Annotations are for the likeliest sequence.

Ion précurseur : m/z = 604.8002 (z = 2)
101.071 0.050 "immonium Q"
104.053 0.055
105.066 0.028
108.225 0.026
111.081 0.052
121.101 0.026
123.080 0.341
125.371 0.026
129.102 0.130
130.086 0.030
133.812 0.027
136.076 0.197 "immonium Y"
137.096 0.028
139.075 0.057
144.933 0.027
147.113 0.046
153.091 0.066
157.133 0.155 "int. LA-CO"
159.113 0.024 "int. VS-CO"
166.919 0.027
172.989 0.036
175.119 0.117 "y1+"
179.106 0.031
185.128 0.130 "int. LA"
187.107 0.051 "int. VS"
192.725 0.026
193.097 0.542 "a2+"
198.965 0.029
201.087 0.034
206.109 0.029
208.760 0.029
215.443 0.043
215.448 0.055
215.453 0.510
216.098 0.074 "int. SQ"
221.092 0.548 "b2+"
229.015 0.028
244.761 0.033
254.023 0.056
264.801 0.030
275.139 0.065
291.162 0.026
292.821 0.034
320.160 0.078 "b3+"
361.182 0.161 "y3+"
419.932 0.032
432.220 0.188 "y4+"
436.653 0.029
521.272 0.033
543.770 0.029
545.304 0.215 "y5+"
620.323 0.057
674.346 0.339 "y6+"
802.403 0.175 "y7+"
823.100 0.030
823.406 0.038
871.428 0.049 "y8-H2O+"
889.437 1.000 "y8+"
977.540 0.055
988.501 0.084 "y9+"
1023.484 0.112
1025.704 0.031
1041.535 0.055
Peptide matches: {"GYVSQELAGER": 0.99}
Molecular formula: C51H81N15O19
Calculated mass: 1207.5833 Da
Share of listed intensity explained: 62%
Backbone bonds with an ion: 8 of 10
Protein match: Light-dependent protochlorophyllide reductase (por, Q59987)
Position in protein: 254-264
Taxon: Synechocystis sp.
Measured neutral mass: 1207.586 Da
Order taken from the database: G1-Y2, G9-E10

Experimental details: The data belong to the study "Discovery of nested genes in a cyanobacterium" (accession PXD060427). Sample from Synechocystis sp. PCC 6803. Sample conditions: strain: PCC 6803 wild type; material: cells; genotype: wild type carrying rhamnose-inducible FLAG-tagged protein plasmid; medium: CD medium, high-density cultivation; time: 24 h after rhamnose induction; extract: anti-FLAG co-immunoprecipitation eluate. Peptides were produced with trypsin as the protease. The instrument in this experiment was Q Exactive HF. The peak lists were processed by MaxQuant, which moves fragments of known charge to their 1+ m/z.